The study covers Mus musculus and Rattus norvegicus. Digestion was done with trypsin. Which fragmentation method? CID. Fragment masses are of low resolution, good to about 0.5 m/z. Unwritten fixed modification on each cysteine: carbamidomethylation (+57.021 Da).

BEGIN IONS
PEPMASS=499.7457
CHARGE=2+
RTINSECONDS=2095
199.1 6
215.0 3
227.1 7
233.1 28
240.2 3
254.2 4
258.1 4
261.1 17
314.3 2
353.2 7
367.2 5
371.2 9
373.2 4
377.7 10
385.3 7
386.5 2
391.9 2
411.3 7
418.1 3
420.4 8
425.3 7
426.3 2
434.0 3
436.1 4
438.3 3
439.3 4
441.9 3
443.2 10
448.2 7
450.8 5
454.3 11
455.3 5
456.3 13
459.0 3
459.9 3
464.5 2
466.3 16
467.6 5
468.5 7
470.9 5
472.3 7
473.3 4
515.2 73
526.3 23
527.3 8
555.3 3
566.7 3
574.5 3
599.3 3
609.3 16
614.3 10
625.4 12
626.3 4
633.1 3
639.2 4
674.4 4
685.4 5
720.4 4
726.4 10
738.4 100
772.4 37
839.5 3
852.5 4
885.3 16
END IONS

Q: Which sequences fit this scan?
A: LFEDM(ox)VTK, 98%

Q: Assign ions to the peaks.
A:
a2+	233.1
b2+	261.1
y7++	443.2
y5+	609.3
y6-H2O+	720.4
y6+	738.4
b7+	852.5
y7+	885.3

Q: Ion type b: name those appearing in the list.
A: b2 and b7.

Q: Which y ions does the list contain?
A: y5, y6 and y7.

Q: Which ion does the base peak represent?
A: m/z 738.4 is labelled y6+, which refers to the last 6 residues (EDMVTK), charge 1+.

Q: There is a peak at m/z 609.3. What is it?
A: mz=609.3; ion=y5+; description=the last 5 residues (DMVTK), charge 1+